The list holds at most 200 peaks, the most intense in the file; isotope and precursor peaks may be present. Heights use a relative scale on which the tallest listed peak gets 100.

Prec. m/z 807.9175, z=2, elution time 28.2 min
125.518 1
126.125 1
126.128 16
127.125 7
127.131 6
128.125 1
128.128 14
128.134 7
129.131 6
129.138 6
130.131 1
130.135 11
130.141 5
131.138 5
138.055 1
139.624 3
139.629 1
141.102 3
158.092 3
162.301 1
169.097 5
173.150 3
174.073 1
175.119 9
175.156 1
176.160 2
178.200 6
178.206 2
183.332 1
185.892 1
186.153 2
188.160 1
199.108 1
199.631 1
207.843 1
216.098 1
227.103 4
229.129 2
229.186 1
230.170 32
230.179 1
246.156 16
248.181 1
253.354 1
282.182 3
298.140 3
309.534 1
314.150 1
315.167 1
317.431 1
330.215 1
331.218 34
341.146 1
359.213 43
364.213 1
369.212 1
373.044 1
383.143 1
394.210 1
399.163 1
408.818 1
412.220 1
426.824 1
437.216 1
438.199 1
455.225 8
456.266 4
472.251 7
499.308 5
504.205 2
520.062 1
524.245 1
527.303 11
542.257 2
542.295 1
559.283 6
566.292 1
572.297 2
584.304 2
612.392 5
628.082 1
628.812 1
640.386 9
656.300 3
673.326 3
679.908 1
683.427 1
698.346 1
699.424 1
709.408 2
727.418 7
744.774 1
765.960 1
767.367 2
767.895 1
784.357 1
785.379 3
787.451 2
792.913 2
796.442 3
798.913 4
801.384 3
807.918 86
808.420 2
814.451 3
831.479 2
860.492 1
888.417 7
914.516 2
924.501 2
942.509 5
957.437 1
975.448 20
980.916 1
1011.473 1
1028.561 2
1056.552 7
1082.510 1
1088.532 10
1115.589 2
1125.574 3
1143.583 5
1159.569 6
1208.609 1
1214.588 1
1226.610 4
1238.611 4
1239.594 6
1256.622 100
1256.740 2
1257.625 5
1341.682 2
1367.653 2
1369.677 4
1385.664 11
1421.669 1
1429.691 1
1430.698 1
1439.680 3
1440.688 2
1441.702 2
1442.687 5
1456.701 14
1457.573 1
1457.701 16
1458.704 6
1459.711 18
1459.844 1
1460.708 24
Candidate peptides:
  [+229.1629]-EPAISSQNSPEAR (0.99)
Calculated mass: 1613.8212 Da
Error: -0.5 ppm
Backbone bonds with an ion: 11 of 12
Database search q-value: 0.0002
Source protein: Transcription elongation factor A protein 1 (Tcea1, P10711)
Protein positions: 92-104
Taxon: Mus musculus
Peaks accounted for:
- 126.125: reporter
- 126.128: reporter
- 127.125: reporter
- 127.131: reporter
- 128.125: reporter
- 128.128: reporter
- 128.134: reporter
- 129.131: reporter
- 129.138: reporter
- 130.131: reporter
- 130.135: reporter
- 130.141: reporter
- 131.138: reporter
- 141.102: PA-CO internal
- 158.092: y1-NH3
- 169.097: PA internal
- 175.119: y1
- 199.108: PE-CO internal
- 216.098: SQ internal
- 227.103: PE internal
- 229.129: y2-NH3
- 230.170: cleaved tag
- 246.156: y2
- 282.182: PAI internal
- 298.140: PEA internal
- 331.218: a1
- 359.213: b1
- 369.212: PAIS internal
- 455.225: y4-NH3
- 456.266: b2
- 472.251: y4
- 499.308: a3
- 527.303: b3
- 542.257: y5-NH3
- 559.283: y5
- 584.304: PAISSQ internal
- 612.392: a4
- 628.812: y12^2
- 640.386: b4
- 656.300: y6-NH3
- 673.326: y6
- 699.424: a5
- 709.408: b5-H2O
- 727.418: b5
- 784.357: y7-NH3
- 796.442: b6-H2O
- 798.913: p-H2O^2
- 801.384: y7
- 807.918: p^2
- 808.420: p^2 13C
- 814.451: b6
- 888.417: y8
- 914.516: a7
- 924.501: b7-H2O
- 942.509: b7
- 957.437: y9-H2O
- 975.448: y9
- 1028.561: a8
- 1056.552: b8
- 1088.532: y10
- 1115.589: a9
- 1125.574: b9-H2O
- 1143.583: b9
- 1159.569: y11
- 1238.611: y12-H2O
- 1239.594: y12-NH3
- 1256.622: y12
- 1257.625: y12 13C
- 1341.682: a11
- 1369.677: b11

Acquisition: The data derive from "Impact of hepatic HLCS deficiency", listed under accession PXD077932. The sample was taken from Mus musculus. Recorded for this sample: run type: fraction series; material: liver; genotype: Hlcs floxed; time: 24 h fasted; tmt mix: eGFP-injected control and iCre-injected Hlcs liver knockout; fraction: 4. The protease used was trypsin. The instrument in this experiment was Orbitrap Fusion Lumos; ions were fragmented by HCD.